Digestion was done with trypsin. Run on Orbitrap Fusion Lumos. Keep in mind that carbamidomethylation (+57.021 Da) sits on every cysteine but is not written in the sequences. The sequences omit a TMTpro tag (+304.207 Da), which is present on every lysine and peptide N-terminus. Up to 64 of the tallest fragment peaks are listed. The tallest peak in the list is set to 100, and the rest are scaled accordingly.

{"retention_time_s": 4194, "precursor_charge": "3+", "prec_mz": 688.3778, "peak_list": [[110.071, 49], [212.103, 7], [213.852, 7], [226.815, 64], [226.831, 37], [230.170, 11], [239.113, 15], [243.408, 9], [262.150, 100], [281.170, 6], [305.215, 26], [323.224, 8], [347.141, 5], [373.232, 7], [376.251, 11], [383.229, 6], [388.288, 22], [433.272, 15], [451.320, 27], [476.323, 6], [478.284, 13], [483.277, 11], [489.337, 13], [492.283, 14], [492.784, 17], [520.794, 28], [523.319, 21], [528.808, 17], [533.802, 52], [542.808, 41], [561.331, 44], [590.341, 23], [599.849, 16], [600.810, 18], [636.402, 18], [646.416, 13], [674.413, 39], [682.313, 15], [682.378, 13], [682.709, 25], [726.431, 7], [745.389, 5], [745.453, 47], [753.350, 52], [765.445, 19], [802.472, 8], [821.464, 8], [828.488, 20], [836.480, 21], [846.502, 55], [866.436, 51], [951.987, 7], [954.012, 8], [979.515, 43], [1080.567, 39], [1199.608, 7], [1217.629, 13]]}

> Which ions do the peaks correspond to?
262.150 is y2, 682.313 is y6, 753.350 is y7, 866.436 is y8, 979.515 is y9, 1080.567 is y10, 1217.629 is y11, 433.272 is b1, 561.331 is b3, 674.413 is b4, 745.453 is b5, 846.502 is b6, 492.283 is b7(2+), 542.808 is b8(2+), 1199.608 is y11-H2O, 600.810 is y11-NH3(2+), 828.488 is b6-H2O, 483.277 is b7-H2O(2+), 533.802 is b8-H2O(2+), 590.341 is b9-H2O(2+), 646.416 is a4, 682.378 is parent-H2O(3+), 682.709 is parent-NH3(3+), 239.113 is int(TH), 110.071 is Imm-H, 305.215 is cleaved tag, 492.784 is b7(2+) M+1

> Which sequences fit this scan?
QAGIATHTLIASAFDSR
Assignment confidence: 99%

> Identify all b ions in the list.
b1, b3, b4, b5, b6, b7 and b8.

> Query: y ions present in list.
y2, y6, y7, y8, y9, y10 and y11.